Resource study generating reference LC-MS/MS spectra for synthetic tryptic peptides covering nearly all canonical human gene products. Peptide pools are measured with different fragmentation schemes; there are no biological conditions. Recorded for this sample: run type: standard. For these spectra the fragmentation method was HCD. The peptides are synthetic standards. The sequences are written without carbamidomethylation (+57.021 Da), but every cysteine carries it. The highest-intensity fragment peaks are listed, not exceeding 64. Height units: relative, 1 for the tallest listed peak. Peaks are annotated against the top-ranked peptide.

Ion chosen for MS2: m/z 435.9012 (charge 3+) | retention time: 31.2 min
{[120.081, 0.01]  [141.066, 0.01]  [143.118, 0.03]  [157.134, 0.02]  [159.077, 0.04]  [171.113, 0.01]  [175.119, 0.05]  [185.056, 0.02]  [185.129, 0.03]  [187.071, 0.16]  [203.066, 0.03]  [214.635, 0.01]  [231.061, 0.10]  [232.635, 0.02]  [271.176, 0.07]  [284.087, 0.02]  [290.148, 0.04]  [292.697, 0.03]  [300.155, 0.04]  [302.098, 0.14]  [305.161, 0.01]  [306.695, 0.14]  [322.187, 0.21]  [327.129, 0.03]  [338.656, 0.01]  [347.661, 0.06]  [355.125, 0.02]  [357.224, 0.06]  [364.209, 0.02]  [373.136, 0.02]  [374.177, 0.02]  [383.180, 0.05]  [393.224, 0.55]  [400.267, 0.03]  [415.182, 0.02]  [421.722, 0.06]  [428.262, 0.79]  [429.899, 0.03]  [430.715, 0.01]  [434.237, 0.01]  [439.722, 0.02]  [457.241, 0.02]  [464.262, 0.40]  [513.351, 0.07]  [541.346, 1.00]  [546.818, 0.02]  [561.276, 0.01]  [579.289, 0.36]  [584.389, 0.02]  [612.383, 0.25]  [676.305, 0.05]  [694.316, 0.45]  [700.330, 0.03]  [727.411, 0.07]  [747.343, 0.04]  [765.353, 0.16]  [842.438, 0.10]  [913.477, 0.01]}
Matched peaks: F immonium (120.081), internal-LA-CO (157.134), internal-AD-CO (159.077), y1 (175.119), internal-LA (185.129), internal-AD (187.071), internal-DD-CO (203.066), b4(2+) (214.635), internal-DD (231.061), y4(2+) (232.635), b5(2+) (271.176), y5(2+) (290.148), internal-LAD (300.155), internal-ADD (302.098), y2-NH3 (305.161), b6(2+) (306.695), y2 (322.187), y6-H2O(2+) (338.656), y6(2+) (347.661), b3 (357.224), b7(2+) (364.209), internal-ADDA (373.136), y7-H2O(2+) (374.177), y7(2+) (383.180), y3 (393.224), a4 (400.267), internal-LADD (415.182), b8(2+) (421.722), b4 (428.262), precursor-H2O(3+) (429.899), y8-H2O(2+) (430.715), y8(2+) (439.722), b9(2+) (457.241), y4 (464.262), a5 (513.351), b5 (541.346), y5-H2O (561.276), y5 (579.289), a6 (584.389), b6 (612.383), y6-H2O (676.305), y6 (694.316), b7 (727.411), y7-H2O (747.343), y7 (765.353), b8 (842.438), b9 (913.477)
Candidate peptides: {"RSLALADDAAFR": "firm"}
Intensity explained: 96%